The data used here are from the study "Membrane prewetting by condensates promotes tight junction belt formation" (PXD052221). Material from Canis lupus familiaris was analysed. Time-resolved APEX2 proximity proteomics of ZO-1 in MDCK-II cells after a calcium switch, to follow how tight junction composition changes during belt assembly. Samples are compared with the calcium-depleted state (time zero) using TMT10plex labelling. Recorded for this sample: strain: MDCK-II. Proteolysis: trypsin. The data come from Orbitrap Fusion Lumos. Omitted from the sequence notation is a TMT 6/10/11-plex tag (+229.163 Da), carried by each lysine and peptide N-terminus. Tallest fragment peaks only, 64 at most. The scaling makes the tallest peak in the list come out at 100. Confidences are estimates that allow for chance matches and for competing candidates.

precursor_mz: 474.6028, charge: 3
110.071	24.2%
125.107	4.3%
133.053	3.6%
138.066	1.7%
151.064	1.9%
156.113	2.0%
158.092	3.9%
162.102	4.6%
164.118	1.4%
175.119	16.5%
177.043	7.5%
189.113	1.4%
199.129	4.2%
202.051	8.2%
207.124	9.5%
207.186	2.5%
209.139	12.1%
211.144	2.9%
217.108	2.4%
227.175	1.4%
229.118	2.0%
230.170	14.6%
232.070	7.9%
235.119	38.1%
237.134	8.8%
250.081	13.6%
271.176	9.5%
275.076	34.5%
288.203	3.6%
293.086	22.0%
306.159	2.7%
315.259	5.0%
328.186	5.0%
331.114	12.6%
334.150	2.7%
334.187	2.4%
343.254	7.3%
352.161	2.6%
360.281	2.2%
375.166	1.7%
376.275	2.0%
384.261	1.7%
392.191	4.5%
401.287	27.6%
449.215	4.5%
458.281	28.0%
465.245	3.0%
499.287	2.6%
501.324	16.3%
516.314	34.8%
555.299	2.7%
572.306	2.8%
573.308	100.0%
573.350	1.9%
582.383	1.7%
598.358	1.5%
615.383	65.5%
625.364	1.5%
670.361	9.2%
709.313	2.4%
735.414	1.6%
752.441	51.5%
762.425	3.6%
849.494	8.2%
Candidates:
* LDDPHVDIIR: high, 99%
Modified residues: only the fixed ones
Calculated mass: 1420.7877 Da
Error: -0.8 ppm
Protein match: Transmembrane protein 43 (TMEM43, A0A8C0Z0J0)
Protein positions: 240-249
Taxon: Canis lupus
Stretches of unproven order: none
Fragment matches:
imm(H): 110.07
y1-NH3: 158.09
y1: 175.12
int PH-CO: 207.12
int HV-CO: 209.14
int II: 227.18
int DI: 229.12
intact tag: 230.17
int PH: 235.12
int HV: 237.13
y2-NH3: 271.18
y2: 288.20
a1: 315.26
int VDI: 328.19
int PHV: 334.19
b1: 343.25
int HVD: 352.16
y3-NH3: 384.26
y3: 401.29
int DPHV: 449.22
b2: 458.28
int HVDI: 465.25
y4-NH3: 499.29
y4: 516.31
b3-H2O: 555.30
b3: 573.31
y5-NH3: 598.36
y5: 615.38
b4: 670.36
y6-NH3: 735.41
y6: 752.44
y7: 849.49